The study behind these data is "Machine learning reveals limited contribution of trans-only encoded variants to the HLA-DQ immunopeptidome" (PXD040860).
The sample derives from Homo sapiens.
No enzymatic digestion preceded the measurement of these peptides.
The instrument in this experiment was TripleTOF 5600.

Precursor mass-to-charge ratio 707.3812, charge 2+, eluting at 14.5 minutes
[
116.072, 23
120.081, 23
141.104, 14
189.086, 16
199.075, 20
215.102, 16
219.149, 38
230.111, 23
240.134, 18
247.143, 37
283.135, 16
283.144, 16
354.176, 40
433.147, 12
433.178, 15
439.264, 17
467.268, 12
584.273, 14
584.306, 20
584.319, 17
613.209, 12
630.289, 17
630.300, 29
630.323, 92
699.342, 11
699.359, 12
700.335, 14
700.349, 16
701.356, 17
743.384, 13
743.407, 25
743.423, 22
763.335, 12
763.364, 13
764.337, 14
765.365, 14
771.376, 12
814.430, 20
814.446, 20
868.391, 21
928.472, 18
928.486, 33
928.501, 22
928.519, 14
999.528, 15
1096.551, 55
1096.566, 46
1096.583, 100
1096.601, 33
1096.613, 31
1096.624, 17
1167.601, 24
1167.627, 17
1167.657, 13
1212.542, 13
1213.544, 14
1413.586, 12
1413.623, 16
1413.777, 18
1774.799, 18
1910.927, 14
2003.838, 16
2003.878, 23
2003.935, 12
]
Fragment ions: y6 at 630.323 | y7 at 743.407 | y8 at 814.446 | y9 at 928.486 | y10 at 999.528 | y11 at 1096.583 | y12 at 1167.601 | y12++ at 584.306 | b2 at 247.143 | a2 at 219.149 | int(APA) at 240.134 | int(APAN) at 354.176 | imm. F at 120.081
Best hit: VFAPANALPARSEA (99%)
Mods: none
Molecular formula: C63H100N18O19
Error: +4.7 ppm
Matched intensity: 35%
Backbone bonds with an ion: 7 of 13
Species: Homo sapiens
Observed mass: 1412.748 Da